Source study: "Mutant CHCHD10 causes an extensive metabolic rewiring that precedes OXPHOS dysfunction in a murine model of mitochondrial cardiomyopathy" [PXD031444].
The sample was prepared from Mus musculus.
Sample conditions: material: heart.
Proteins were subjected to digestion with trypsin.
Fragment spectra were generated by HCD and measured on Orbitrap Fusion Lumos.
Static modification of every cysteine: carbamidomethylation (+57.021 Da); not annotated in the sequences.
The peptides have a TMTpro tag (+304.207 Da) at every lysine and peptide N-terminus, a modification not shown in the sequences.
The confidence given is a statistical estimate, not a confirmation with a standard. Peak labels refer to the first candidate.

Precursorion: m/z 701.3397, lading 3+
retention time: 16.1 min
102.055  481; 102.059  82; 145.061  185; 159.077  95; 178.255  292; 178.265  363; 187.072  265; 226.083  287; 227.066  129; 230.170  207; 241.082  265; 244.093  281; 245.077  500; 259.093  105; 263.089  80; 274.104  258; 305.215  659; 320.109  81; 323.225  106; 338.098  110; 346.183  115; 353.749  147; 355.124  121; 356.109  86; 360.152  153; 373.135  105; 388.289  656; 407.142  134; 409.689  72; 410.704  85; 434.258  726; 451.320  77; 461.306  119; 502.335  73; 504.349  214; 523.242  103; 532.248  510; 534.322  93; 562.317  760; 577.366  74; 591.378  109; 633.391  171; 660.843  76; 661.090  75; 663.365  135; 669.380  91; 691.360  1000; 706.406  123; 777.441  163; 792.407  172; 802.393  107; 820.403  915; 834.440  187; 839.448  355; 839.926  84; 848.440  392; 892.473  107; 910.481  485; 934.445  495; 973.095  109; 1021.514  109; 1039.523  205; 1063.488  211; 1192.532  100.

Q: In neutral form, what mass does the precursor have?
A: Neutral mass: 2100.997 Da; formula: (m/z − 1.00728) × 3.

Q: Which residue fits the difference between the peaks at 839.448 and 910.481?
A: The spacing of 71.033 matches alanine (A), whose residue mass is 71.037.

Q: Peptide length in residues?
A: 13 residues.

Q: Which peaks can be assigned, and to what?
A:
263.089	y2 +ED
320.109	y3 +G
407.142	y4 +S
839.448	y5 +K
910.481	y6 +A
1039.523	y7 +E
434.258	b1 +E
562.317	b2 +Q
691.360	b3 +E
820.403	b4 +E
934.445	b5 +N
1063.488	b6 +E
1192.532	b7 +E
848.440	b9(2+) +AK
245.077	y2-H2O
892.473	y6-H2O
1021.514	y7-H2O
802.393	b4-H2O
839.926	b9-NH3(2+)
534.322	a2
663.365	a3
792.407	a4
145.061	int(SG)
159.077	int(GE-CO)
187.072	int(GE)
226.083	int(EN-H2O)
241.082	int(EE-H2O)
244.093	int(EN)
259.093	int(EE)
274.104	int(SGE)
355.124	int(EEN-H2O)
373.135	int(EEN)
504.349	int(AK)
577.366	int(KSG)
591.378	int(AKS)
633.391	int(EAK)
706.406	int(KSGE)
102.055	imm E
305.215	tag ion

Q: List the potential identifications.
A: EQEENEEAKSGED - 0.99